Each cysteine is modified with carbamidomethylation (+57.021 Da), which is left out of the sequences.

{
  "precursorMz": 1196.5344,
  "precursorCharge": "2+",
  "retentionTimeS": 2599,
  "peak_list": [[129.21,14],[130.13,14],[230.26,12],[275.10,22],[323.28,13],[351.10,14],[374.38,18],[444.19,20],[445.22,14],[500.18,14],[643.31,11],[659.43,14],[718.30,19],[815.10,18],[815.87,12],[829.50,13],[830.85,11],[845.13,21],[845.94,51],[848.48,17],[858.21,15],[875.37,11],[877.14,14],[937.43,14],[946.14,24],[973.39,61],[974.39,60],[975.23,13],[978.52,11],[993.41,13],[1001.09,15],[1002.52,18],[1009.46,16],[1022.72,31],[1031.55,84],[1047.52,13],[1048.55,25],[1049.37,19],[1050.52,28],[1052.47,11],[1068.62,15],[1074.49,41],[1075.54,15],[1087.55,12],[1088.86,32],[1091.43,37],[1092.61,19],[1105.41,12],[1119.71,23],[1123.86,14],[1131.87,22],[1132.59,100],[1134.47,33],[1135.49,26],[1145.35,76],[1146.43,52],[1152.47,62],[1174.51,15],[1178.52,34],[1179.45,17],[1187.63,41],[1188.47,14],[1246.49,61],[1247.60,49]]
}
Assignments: 973.39 is y8, 1246.49 is y11 +AMA, 1131.87 is y19(2+), 845.13 is b6, 946.14 is b7 +T, 1187.63 is precursor-H2O(2+), 1247.60 is y11+i
Possible identities:
1) ERPWLYTSLAMACYGDSTDR, probability 90%
Elemental formula: C103H154N28O34S2
Monoisotopic mass: 2391.0624 Da
Error: -3.4 ppm
Intensity explained: 17%
Residues whose order the peaks leave open: R2-Y6, S8-L9, A10-A12, C13-R20

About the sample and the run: The biological source of the sample is Salmonella phage SPN3US. The protein sample was treated with trypsin for digestion. Acquired on Orbitrap Fusion Lumos. Fragment masses are of low resolution, good to about 0.5 m/z.